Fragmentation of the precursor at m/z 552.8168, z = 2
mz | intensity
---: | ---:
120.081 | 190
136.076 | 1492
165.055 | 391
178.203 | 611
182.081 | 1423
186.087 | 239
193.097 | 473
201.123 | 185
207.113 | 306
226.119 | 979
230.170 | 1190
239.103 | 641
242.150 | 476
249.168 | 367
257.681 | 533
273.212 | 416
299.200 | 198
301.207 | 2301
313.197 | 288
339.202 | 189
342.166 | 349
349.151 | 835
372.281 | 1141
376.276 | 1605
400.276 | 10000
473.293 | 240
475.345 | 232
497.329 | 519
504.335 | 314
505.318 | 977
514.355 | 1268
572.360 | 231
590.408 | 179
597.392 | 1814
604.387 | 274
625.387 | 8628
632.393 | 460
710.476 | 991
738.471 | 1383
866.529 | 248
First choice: [+229.1629]-AVPQLQGY (near certain, 99%)
PTMs: a TMT 6/10/11-plex tag on the N-terminus
Formula: C48[13C]4H82N11[15N]O14
Calculated mass: 1103.6178 Da
Matched intensity: 78%
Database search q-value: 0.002
Source protein: Large ribosomal subunit protein eL6 (Rpl6, P47911)
Protein positions: 271-278
Observed mass: 1103.619 Da
Specificity: one end was not made by the enzyme
Peak annotations: 182.081 y1, 239.103 y2, 301.207 b1, 400.276 b2, 497.329 b3, 625.387 b4, 738.471 b5, 866.529 b6, 349.151 y3-H2O, 273.212 a1, 372.281 a2, 597.392 a4, 710.476 a5, 186.087 internal-QG, 226.119 internal-PQ, 242.150 internal-QL, 339.202 internal-PQL, 136.076 Imm-Y, 230.170 intact tag

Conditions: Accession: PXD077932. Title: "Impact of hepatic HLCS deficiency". Taxonomy: Mus musculus. The sample: run type: fraction series; material: liver; genotype: Hlcs floxed; time: 24 h fasted; tmt mix: eGFP-injected control and iCre-injected Hlcs liver knockout; fraction: 1. The peptides come from proteins digested with trypsin. The fragmentation method was HCD, and the measurements were made on Orbitrap Fusion Lumos.